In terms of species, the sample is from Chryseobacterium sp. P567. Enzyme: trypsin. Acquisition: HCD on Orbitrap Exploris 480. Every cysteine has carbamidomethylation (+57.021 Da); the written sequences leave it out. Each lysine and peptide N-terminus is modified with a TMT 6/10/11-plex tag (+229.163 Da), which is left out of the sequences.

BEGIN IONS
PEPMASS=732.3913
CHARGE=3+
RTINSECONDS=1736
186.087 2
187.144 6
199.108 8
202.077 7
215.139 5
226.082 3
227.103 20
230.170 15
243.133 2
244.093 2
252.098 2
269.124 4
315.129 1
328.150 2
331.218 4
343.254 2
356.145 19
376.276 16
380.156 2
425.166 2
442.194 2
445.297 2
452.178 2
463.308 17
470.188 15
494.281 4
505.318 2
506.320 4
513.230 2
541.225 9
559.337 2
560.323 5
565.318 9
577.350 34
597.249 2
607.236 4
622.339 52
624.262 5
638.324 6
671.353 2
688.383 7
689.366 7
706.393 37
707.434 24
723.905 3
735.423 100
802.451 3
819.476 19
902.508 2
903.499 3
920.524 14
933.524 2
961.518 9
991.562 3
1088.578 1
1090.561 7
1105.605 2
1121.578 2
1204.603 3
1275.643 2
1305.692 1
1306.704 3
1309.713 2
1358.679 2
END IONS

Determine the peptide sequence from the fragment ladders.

A precursor at m/z 732.3913 with charge 3+ means a neutral mass of 2194.152 Da.

y series, C-terminal end first, starting from the mass of water plus a proton (19.018):
y1 376.276: +357.258 = K(+229.16)
y2 463.308: +87.032 = S
y3 577.350: +114.042 = N
y4 706.393: +129.043 = E
y5 819.476: +113.083 = L/I
y6 920.524: +101.048 = T
y7 991.562: +71.038 = A
y8 1105.605: +114.043 = N
The last y ion falls 1089.55 short of MH+, which corresponds to a gap of unknown composition

b ladder from the N-terminus, baseline proton = 1.007:
b1 331.218: +330.211 = T with the terminal +229.16
b2 494.281: +163.063 = Y
b3 565.318: +71.037 = A
b4 622.339: +57.021 = G
b5 735.423: +113.084 = L/I
b7 961.518: +226.095 = a gap that fits E + P (order open)
b8 1090.561: +129.043 = E
b9 1204.603: +114.042 = N
b10 1275.643: +71.040 = A

Together the steps give TYAGL[226.095 Da]ENATLENSK, with each open stretch written as its mass. Each L may be isoleucine.

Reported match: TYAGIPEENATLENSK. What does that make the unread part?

- PE: calculated 226.095, observed 226.095
The peptide's calculated mass is 2194.152 Da.

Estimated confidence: 99%
Annotated peaks: 376.276 y1, 463.308 y2, 577.350 y3, 706.393 y4, 819.476 y5, 920.524 y6, 991.562 y7, 1105.605 y8, 331.218 b1, 494.281 b2, 565.318 b3, 622.339 b4, 735.423 b5, 961.518 b7, 1090.561 b8, 1204.603 b9, 1275.643 b10, 445.297 y2-H2O, 559.337 y3-H2O, 560.323 y3-NH3, 688.383 y4-H2O, 689.366 y4-NH3, 802.451 y5-NH3, 902.508 y6-H2O, 903.499 y6-NH3, 1088.578 y8-NH3, 1358.679 b11-H2O, 707.434 a5, 933.524 a7, 186.087 internal NA, 187.144 internal TL-CO, 199.108 internal PE-CO, 215.139 internal TL, 226.082 internal EN-H2O, 227.103 internal PE, 243.133 internal LE, 244.093 internal EN, 315.129 internal ENA, 356.145 internal PEE, 470.188 internal PEEN, 541.225 internal PEENA, 230.170 tag ion